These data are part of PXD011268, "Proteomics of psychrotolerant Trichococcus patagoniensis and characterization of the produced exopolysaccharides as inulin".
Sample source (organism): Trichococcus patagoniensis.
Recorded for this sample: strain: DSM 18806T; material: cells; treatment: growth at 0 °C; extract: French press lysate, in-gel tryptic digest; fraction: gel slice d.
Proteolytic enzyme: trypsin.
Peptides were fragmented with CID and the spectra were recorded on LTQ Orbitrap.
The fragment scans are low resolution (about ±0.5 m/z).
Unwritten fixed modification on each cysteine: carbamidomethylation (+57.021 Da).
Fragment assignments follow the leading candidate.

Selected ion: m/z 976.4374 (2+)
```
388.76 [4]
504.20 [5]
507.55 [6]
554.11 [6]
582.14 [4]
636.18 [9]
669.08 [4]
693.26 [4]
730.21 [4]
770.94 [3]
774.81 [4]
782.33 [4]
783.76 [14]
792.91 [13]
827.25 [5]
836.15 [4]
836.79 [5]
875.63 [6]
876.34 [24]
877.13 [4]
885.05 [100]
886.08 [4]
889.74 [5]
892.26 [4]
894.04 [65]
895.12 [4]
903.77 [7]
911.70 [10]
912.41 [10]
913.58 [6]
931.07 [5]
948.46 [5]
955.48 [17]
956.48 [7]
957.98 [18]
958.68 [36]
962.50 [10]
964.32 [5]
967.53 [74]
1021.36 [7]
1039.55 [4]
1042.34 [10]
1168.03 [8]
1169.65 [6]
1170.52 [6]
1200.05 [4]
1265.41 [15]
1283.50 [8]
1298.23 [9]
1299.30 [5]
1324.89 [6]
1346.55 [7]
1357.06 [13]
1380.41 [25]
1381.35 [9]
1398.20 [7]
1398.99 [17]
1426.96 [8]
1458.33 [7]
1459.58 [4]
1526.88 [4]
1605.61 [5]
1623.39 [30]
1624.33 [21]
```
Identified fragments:
554.11 y4
636.18 b6-H2O
669.08 y5
782.33 b7
792.91 b13++
876.34 y14++
885.05 b15-H2O++
892.26 b8-H2O
894.04 b15++
911.70 y15++
967.53 prec-H2O++
1021.36 b9-H2O
1039.55 b9
1042.34 y8
1170.52 y9
1265.41 b11-H2O
1283.50 b11
1298.23 y10
1299.30 y10 13C
1380.41 b12-H2O
1381.35 b12-H2O 13C
1605.61 y13-H2O
1623.39 y13
1624.33 y13 13C
Proposed sequence: EAKPVEKQEEDDWSDF (0.99)
Modified residues: none | Elemental formula: C85H122N20O33 | Calculated mass: 1950.8483 Da | Error: +6.1 ppm | Explained intensity: 61% | Cleavages seen: 11 of 15 | Taxon: Trichococcus patagoniensis | Observed mass: 1950.860 Da | Residues whose order the peaks leave open: P4-E6, E10-D11, S14-D15